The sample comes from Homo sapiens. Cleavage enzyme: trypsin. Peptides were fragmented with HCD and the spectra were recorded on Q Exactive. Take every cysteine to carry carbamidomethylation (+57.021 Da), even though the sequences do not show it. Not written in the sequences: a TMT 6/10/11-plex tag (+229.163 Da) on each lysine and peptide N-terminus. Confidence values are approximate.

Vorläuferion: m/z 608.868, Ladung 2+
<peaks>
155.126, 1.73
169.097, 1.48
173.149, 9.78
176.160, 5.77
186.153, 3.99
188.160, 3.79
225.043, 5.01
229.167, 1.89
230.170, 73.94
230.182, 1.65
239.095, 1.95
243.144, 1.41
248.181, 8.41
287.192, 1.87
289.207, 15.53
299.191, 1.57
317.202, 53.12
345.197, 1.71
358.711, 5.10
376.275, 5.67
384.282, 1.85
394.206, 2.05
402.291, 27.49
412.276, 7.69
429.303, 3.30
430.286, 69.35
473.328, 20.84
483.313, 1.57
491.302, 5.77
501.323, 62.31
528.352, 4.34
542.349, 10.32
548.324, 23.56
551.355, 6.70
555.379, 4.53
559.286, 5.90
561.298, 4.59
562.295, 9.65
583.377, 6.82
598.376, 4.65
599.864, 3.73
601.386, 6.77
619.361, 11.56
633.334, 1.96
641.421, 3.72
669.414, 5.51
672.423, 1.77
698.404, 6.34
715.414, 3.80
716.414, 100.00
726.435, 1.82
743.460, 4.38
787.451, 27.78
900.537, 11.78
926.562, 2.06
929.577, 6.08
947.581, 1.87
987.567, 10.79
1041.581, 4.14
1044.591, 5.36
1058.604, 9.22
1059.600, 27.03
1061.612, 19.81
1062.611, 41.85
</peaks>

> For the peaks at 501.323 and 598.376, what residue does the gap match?
Subtraction gives 97.053, which matches the residue mass of proline (P) (97.053).

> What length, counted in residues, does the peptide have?
Residue count: 8.

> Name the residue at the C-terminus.
Aspartate [D].

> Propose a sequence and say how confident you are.
SLAPAGKD
Match confidence: high
Next best: none

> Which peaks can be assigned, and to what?
y2 at 491.302; y3 at 548.324; y4 at 619.361; y5 at 716.414; y5 2+ at 358.711; y6 at 787.451; y7 at 900.537; b1 at 317.202; b2 at 430.286; b3 at 501.323; b4 at 598.376; b5 at 669.414; b6 at 726.435; b7 2+ at 542.349; y5-H2O at 698.404; b2-H2O at 412.276; b3-H2O at 483.313; a1 at 289.207; a2 at 402.291; a3 at 473.328; a5 at 641.421; p-H2O 2+ at 599.864; internal-AP at 169.097; internal-PAGK at 583.377; intact tag at 230.170